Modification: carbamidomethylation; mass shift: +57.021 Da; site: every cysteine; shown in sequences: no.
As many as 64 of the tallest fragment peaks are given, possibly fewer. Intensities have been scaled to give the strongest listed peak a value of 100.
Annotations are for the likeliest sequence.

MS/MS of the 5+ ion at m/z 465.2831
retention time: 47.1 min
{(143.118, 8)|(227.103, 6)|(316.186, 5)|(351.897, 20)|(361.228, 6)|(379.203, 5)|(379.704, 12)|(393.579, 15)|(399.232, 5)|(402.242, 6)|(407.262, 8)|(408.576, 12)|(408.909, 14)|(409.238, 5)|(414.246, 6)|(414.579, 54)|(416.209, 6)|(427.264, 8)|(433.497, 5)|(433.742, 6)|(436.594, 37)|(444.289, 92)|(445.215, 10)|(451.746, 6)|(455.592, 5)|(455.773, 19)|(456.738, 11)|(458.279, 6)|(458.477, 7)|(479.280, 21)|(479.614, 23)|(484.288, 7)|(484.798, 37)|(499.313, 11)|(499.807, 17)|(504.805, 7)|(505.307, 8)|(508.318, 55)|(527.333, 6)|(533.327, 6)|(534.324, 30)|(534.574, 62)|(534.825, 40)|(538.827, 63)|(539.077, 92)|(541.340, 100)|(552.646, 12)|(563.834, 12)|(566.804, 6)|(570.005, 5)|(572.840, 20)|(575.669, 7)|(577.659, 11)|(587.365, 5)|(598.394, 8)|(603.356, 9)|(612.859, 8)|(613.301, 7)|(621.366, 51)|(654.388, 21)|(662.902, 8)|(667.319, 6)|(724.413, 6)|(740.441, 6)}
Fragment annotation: y(8)++ = 444.289; y(9)++ = 508.318; y(10)++ = 572.840; y(11)++ = 621.366; y(11)+++ = 414.579; y(16)+++ = 575.669; b(6) = 598.394; b(10)++ = 484.798; b(11)++ = 541.340; b(11)+++ = 361.228; b(12)+++ = 393.579; b(13)++ = 654.388; b(13)+++ = 436.594; b(14)+++ = 479.280; y(9)-NH3++ = 499.807; y(10)-H2O++ = 563.834; a(2) = 143.118; internal PE = 227.103; internal KGQL = 427.264; b(14)+++ iso1 = 479.614
Peptide call: GISKVLGKGQLPEQPVVVKAKF (very likely)
PTMs: none
Monoisotopic mass: 2321.3835 Da
Precursor error: -1.9 ppm
Share of listed intensity explained: 50%
Backbone bonds with an ion: 6 of 21
Taxon: Chlamydomonas reinhardtii
Precursor neutral mass: 2321.379 Da

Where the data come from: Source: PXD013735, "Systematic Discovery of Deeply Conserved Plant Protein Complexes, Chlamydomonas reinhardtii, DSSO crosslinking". Source species: Chlamydomonas reinhardtii. Sample details: run type: fraction series; strain: UTEX 90; material: whole-cell native extract; treatment: DSSO crosslinking (0.5 mM, 1 hour); extract: size exclusion chromatography fraction of native extract; fraction: SEC fraction 6. The digest was prepared with chymotrypsin. Fragmentation by CID; spectra measured on Orbitrap Fusion Lumos.